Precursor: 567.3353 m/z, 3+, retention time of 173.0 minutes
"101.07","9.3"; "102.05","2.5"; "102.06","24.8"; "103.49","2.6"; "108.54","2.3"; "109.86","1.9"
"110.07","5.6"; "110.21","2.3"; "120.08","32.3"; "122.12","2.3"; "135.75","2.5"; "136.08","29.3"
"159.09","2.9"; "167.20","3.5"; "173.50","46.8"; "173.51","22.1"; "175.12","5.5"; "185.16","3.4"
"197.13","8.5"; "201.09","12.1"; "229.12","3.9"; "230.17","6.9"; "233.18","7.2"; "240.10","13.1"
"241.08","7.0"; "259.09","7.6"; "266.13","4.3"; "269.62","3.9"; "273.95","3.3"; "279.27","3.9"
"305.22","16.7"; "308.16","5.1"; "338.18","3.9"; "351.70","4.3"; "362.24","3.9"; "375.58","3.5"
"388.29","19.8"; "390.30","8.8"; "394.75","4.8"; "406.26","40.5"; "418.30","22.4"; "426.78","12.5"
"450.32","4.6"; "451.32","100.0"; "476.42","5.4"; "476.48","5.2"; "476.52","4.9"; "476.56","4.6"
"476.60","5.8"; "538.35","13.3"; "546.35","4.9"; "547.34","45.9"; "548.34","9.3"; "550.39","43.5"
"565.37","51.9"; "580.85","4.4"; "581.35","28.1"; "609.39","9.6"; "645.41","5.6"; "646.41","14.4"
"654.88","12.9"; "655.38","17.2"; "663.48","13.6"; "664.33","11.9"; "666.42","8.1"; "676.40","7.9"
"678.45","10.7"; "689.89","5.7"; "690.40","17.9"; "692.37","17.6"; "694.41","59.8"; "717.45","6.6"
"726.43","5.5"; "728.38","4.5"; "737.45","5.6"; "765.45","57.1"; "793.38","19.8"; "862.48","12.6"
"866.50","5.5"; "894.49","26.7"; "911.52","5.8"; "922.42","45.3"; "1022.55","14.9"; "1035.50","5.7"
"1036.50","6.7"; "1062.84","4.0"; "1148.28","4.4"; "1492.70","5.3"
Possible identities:
1. (tmtpro)-IEFAEQINK(tmtpro) - near certain
Modified residues: a TMTpro tag on the N-terminus and a TMTpro tag on K9
Formula: C65[13C]14H128N14[15N]4O22
Measured neutral mass: 1698.984 Da
Order not fixed by the main ion series: none
Peak annotations: {"imm. Q": 101.07, "imm. E": 102.06, "imm. F": 120.08, "cleaved tag": 305.22, "a1": 390.30, "b1": 418.30, "y1": 451.32, "b2": 547.34, "y2-NH3": 548.34, "y2": 565.37, "a3": 666.42, "b3-H2O": 676.40, "y3": 678.45, "b3": 694.41, "a4": 737.45, "b4": 765.45, "a5": 866.50, "b5": 894.49, "b6": 1022.55}

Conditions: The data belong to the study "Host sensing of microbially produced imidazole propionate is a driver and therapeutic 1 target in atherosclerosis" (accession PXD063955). This sample is of Mus musculus origin. Peptides were generated by digestion with trypsin. Fragment spectra were generated by HCD and measured on Orbitrap Fusion.